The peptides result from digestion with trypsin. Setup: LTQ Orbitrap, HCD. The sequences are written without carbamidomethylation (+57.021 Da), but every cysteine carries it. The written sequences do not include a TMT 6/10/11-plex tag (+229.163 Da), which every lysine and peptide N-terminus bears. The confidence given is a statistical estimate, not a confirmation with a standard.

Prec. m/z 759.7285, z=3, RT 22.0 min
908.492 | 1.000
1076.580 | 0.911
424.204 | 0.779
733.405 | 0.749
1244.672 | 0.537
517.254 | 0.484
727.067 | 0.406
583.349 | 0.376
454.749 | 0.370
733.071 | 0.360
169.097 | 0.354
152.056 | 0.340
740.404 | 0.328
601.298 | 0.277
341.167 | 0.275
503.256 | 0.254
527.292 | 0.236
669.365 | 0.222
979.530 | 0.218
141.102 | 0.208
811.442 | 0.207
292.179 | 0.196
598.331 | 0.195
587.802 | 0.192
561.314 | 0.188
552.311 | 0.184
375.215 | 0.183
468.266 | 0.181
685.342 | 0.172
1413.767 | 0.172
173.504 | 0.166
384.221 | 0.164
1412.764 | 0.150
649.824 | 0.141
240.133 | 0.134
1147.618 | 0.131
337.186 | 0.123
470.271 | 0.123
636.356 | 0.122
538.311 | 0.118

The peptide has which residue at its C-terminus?
Arginine, written R.

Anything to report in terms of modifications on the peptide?
Modified: yes (phosphorylation on S3).

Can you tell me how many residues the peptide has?
Length: 21 residues.

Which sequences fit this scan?
QRS(+79.97)PSPAPAPAPAAAAGPPTR
Match probability: 95%
Could also be: none close

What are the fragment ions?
{"141.102": "internal-PA-CO", "169.097": "internal-PA", "240.133": "internal-APA", "292.179": "b3-H3PO4++", "337.186": "internal-PAPA", "341.167": "b3++", "384.221": "b5-H3PO4++", "424.204": "b5-H2O++", "454.749": "y10++", "468.266": "b7-H3PO4++", "470.271": "y4", "517.254": "b7++", "527.292": "y5", "552.311": "b9-H3PO4++", "583.349": "b3-H3PO4", "598.331": "y6", "601.298": "b9++", "636.356": "b11-H3PO4++", "649.824": "b10++", "669.365": "y7", "685.342": "b11++", "727.067": "precursor-H3PO4+++", "740.404": "y8", "811.442": "y9", "908.492": "y10", "979.530": "y11", "1076.580": "y12", "1147.618": "y13", "1244.672": "y14", "1412.764": "y16", "1413.767": "y16 M+1"}

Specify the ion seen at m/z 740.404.
That's y8 at m/z 740.404, in other words the last 8 residues (AAAGPPTR), charge 1+.

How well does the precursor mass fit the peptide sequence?
The calculated m/z comes out at 759.7283, for an error of +0.3 ppm.

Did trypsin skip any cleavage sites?
It contains 1, located after R2.

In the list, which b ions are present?
b3, b7, b9, b10 and b11.